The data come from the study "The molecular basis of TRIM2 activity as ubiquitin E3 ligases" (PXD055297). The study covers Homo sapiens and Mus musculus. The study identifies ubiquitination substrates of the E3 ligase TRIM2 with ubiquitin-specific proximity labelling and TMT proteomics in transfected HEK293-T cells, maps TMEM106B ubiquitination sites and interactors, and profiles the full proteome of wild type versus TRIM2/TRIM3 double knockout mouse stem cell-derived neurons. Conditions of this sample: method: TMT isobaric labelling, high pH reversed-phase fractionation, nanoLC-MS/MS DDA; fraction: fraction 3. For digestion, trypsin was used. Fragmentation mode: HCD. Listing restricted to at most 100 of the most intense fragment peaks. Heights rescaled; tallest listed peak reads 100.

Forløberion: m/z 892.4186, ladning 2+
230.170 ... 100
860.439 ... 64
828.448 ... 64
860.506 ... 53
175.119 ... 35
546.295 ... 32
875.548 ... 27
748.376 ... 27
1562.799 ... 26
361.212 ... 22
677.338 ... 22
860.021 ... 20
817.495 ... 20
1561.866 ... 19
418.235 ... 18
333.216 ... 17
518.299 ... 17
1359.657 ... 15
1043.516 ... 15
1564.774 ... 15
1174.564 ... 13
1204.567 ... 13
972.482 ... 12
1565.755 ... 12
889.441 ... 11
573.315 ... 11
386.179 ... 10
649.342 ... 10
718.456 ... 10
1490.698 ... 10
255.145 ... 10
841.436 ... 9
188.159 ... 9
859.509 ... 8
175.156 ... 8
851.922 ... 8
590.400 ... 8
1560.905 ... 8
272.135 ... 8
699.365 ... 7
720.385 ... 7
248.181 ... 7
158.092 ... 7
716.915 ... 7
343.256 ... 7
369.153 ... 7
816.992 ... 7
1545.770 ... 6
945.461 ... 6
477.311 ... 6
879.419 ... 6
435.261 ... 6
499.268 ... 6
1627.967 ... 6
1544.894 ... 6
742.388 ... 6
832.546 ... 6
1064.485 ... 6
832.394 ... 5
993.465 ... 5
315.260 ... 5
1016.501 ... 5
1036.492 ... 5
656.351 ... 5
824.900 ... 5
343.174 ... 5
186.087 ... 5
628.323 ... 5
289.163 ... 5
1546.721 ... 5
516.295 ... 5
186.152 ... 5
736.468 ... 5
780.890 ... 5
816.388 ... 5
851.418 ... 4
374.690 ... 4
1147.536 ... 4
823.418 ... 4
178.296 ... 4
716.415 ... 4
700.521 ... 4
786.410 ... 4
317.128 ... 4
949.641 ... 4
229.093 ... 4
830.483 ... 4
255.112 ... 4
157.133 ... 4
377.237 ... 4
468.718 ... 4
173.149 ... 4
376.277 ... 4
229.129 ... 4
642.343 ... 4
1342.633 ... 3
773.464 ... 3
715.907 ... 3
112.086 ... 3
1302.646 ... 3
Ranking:
1. [+229.1629]-MGQMAMGGAM[+15.9949]GINNR - 95%
Calculated monoisotopic mass: 1782.8200 Da
Matched intensity: 40%
Bond coverage: 12 of 14
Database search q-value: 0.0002
Precursor neutral mass: 1782.823 Da
Order not shown by the fragments: I12-N13
Annotated peaks: 230.170 is cleaved tag; 175.119 is y1; 546.295 is b3; 748.376 is b5; 361.212 is b1; 677.338 is b4; 418.235 is b2; 333.216 is a1; 518.299 is a3; 1043.516 is y11-CH4SO; 972.482 is y10-CH4SO; 573.315 is y5; 386.179 is y3-NH3; 649.342 is a4; 841.436 is y9-CH4SO; 272.135 is y2-NH3; 720.385 is a5; 158.092 is y1-NH3; 879.419 is b6; 499.268 is y4-NH3; 1064.485 is b9; 993.465 is b8; 1036.492 is y10; 656.351 is y6-CH4SO; 186.087 is int GGA; 289.163 is y2; 516.295 is y4; 851.418 is a6; 1147.536 is b10-CH4SO; 317.128 is int GQM; 112.086 is immonium R-NH3